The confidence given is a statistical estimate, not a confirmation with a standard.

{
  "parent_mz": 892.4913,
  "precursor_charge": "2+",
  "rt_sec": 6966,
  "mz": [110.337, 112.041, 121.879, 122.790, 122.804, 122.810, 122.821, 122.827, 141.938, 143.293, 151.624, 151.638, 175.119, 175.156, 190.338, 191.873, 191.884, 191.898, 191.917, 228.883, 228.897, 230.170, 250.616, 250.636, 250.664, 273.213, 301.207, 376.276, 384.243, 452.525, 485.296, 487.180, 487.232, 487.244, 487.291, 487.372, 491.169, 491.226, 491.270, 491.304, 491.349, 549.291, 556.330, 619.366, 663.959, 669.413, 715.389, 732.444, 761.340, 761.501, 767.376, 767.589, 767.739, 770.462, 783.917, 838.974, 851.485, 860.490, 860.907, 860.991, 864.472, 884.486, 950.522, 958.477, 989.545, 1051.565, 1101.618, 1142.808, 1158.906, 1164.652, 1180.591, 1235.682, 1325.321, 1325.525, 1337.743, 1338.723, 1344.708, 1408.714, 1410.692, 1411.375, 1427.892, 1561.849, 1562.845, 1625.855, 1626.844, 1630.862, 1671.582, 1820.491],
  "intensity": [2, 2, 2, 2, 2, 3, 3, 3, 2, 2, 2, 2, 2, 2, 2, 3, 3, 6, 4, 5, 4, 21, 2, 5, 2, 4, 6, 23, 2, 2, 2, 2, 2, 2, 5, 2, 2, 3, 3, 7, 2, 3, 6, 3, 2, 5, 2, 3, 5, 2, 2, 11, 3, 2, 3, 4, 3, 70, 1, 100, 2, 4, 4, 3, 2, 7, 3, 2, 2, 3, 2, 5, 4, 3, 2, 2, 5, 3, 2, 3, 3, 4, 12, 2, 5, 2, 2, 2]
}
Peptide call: (+229.16)-AM(+15.99)TAITSMLQDK(+229.16)
Match confidence: 0.90
Mods: a TMT 6/10/11-plex tag on the N-terminus, oxidation on M2 and a TMT 6/10/11-plex tag on K12 | Molecular formula: C70[13C]8H136N16[15N]2O24S2 | Monoisotopic mass: 1782.9625 Da | Matched intensity: 59% | Bonds covered: 9 of 11 | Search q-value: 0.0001 | Order not shown by the fragments: M2-T3, S7-M8
Peak identities: 230.17 = intact tag, 273.21 = a1, 301.21 = b1, 376.28 = y1, 384.24 = b2-CH4SO, 485.30 = b3-CH4SO, 491.30 = y2, 549.29 = b3, 556.33 = b4-CH4SO, 619.37 = y3, 669.41 = b5-CH4SO, 715.39 = b5-H2O, 732.44 = y4, 770.46 = b6-CH4SO, 860.49 = precursor-CH4SO 2+, 860.99 = precursor-CH4SO 2+ iso1, 950.52 = y6, 1051.57 = y7, 1101.62 = b9-CH4SO, 1164.65 = y8, 1235.68 = y9, 1344.71 = b11-CH4SO, 1408.71 = b11

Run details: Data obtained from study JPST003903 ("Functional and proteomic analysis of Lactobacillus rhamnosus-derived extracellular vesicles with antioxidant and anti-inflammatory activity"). Sample species: Lacticaseibacillus rhamnosus. Recorded for this sample: strain: BS-Pro-8 (KCTC 15876BP); material: bacterial vesicles (extracellular vesicles and cell-derived vesicles, pooled); method: TMT 6-plex, nano-LC C18, Orbitrap Exploris 480; tmt channels: extracellular vesicles and cell-derived vesicles. Digestion of the proteins employed trypsin. Fragment ions were generated by HCD.